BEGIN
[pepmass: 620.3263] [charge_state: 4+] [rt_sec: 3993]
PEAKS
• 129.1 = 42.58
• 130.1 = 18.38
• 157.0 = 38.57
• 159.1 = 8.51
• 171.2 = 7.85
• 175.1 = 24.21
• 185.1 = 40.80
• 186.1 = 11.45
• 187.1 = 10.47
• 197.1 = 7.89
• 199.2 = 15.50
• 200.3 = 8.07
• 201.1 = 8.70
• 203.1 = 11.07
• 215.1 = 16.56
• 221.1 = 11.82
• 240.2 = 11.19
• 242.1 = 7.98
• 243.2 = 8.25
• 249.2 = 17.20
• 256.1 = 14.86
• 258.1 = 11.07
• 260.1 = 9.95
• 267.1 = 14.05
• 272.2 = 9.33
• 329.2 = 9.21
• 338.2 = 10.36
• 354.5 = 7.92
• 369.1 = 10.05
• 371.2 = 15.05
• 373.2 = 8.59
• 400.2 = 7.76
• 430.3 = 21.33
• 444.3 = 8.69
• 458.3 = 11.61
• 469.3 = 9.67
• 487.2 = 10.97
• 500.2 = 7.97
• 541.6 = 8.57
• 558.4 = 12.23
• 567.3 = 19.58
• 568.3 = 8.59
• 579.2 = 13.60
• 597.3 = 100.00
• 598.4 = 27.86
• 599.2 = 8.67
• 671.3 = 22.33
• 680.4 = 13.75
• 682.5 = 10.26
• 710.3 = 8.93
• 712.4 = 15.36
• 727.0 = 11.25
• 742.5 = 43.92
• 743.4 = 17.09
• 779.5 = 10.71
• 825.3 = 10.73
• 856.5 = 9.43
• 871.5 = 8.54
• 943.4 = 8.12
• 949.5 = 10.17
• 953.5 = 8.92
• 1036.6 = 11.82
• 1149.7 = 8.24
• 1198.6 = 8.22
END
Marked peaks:
597.3 → y_5
185.1 → b_2
157.0 → a_2 or y_1-H2O
598.4 → y_5 iso1
175.1 → y_1
671.3 → b_8
712.4 → y_6
727.0 → y_13++
258.1 → y_2-H2O
825.3 → y_7
953.5 → y_8
242.1 → b_3
500.2 → y_4
Rank 1: IAGGVDSAIEIGVVDEKIDPSHTR
Chance of being right: 99%
PTMs: none
Explained intensity: 34%
Bond coverage: 10 of 23
Source protein: Propionyl-CoA carboxylase beta chain (MSMEG_4329, A0R0B6)
Protein positions: 429-452
Taxon: Mycolicibacterium smegmatis
Residues whose order the peaks leave open: I1-A2, G4-A8, I9-I11, G12-E16, S21-T23

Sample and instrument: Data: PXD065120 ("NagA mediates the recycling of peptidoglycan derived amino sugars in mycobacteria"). The analysed material came from Mycolicibacterium smegmatis. The sample: material: whole cells; medium: Middlebrook 7H9; time: mid-exponential phase (OD600 0.8); genotype: wild type. Protein digestion was performed with trypsin. Data were collected on Orbitrap Fusion. Fragment m/z values are accurate only to about 0.5.